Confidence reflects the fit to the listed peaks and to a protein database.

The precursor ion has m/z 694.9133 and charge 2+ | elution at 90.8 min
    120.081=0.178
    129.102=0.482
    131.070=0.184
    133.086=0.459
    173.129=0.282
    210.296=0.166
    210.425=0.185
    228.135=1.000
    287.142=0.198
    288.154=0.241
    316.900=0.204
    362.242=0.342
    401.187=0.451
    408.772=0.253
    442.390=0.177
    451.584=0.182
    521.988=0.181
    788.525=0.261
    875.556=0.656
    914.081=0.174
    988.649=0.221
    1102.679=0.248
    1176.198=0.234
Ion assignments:
362.242: y_3
788.525: y_7
875.556: y_8
988.649: y_9
1102.679: y_10
287.142: b_2
401.187: b_3
129.102: y_1-H2O
288.154: internal LSS
Peptide candidates:
* (ac)-MLNLSSLLISKK | 90%
Modifications: acetylation on the N-terminus
Cleavages seen: 5 of 11
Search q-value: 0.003
Species: Plasmodium falciparum

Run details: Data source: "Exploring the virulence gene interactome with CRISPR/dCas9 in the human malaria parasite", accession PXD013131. Material from Plasmodium falciparum 3D7 was analysed. The study identifies proteins associated with var virulence gene regulatory elements in Plasmodium falciparum by targeting a tagged, catalytically inactive Cas9 to var promoters or introns, cross-linking, and immunoprecipitating chromatin for label-free proteomics. A non-targeted dCas9 strain served as background control, with replicate immunoprecipitations per strain. Sample conditions: strain: 3D7. Protein digestion was performed with trypsin. Instrument: Q Exactive HF-X (fragmentation by HCD).